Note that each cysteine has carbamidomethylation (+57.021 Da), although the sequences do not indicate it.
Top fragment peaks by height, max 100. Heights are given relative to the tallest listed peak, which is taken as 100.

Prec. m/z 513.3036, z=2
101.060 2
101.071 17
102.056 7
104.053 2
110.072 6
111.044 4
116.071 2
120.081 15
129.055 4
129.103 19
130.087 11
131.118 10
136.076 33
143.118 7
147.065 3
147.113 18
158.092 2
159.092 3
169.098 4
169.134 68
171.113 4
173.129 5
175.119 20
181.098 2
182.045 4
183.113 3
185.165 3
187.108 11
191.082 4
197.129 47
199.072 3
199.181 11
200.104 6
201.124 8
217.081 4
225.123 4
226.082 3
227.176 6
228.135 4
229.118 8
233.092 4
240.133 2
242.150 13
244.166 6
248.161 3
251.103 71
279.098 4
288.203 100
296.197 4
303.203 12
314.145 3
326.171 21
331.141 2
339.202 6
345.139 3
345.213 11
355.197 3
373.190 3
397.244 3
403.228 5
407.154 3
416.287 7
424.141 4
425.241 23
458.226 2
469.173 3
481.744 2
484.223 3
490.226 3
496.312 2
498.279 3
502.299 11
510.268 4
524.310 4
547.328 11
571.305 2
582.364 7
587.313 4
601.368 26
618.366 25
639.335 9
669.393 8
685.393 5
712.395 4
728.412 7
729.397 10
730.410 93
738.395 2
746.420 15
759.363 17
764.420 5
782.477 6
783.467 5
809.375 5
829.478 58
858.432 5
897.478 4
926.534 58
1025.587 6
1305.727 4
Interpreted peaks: y1 +R at 175.119, y2 +L at 288.203, y3 +D at 403.228, y4 +V at 502.299, y5 +V at 601.368, y6 +E at 730.410, y7 +V at 829.478, y8 +P at 926.534, b2 +VP at 197.129, b3 +V at 296.197, b4 +E at 425.241, b5 +V at 524.310, y1-NH3 at 158.092, y6-H2O at 712.395, a2 at 169.134, a4 at 397.244, a5 at 496.312, int. VE-CO at 201.124, int. VE at 229.118, int. PVE at 326.171, int. PVEVVD at 639.335, imm. E at 102.056
Candidate: VPVEVVDLR, 99%
Modifications: none
Mass error: +0.9 ppm
Matched intensity: 51%
Bonds covered: 8 of 8
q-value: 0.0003
Protein's organism: Trypanosoma brucei

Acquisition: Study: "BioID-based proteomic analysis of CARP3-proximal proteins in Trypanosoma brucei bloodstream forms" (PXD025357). Organism: Trypanosoma brucei. The sample: material: cells; time: bloodstream form. Proteolytic enzyme: trypsin. Spectrometer: Q Exactive. Charge deconvolution was applied to those fragments whose charge was readable.